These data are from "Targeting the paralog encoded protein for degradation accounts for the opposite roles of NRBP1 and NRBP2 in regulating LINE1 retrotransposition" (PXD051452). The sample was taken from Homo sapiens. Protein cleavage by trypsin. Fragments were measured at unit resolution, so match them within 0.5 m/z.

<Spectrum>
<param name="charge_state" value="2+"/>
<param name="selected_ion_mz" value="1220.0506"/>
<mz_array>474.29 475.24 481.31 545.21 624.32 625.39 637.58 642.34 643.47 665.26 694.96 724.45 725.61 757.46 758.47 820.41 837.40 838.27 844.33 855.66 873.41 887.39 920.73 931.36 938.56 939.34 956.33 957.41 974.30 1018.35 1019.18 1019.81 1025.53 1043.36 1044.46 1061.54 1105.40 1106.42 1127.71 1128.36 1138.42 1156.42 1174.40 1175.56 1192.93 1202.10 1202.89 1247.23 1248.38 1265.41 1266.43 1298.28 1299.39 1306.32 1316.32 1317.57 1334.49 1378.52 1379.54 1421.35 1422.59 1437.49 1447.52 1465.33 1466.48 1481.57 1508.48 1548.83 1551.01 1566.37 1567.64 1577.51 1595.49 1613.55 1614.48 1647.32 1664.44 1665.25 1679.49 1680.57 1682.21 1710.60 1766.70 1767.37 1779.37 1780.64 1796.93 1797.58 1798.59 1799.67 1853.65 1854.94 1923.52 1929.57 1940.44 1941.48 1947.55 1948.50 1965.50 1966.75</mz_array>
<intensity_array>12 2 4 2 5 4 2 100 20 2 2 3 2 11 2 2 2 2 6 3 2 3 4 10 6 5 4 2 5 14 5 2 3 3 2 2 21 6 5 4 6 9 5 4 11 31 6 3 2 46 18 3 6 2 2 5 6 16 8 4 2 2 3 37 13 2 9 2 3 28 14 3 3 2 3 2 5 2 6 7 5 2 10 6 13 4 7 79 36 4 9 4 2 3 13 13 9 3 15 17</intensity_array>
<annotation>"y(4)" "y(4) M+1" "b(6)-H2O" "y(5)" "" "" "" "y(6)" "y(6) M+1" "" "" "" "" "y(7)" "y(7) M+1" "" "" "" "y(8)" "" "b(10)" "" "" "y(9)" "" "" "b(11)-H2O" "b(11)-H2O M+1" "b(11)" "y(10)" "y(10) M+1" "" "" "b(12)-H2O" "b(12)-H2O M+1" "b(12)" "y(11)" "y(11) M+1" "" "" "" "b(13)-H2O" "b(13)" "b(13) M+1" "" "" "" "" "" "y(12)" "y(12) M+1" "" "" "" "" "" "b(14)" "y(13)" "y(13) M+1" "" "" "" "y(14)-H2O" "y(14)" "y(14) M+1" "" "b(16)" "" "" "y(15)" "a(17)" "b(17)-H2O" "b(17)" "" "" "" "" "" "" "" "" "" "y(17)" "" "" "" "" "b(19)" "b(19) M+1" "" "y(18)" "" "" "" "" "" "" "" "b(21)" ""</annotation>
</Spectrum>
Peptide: SPGASVSSSLTSLC[Carbamidomethyl]SSSSDPAPSDR (prob. 99%)
Modifications: carbamidomethylation on C14 | Mass error: -0.0 ppm | Matched intensity: 68% | Bonds covered: 14 of 24 | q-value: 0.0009 | From protein: NHS-like protein 3 (NHSL3, Q9P206) | Residues: 562-586 | Protein's organism: Homo sapiens | Precursor neutral mass: 2438.087 Da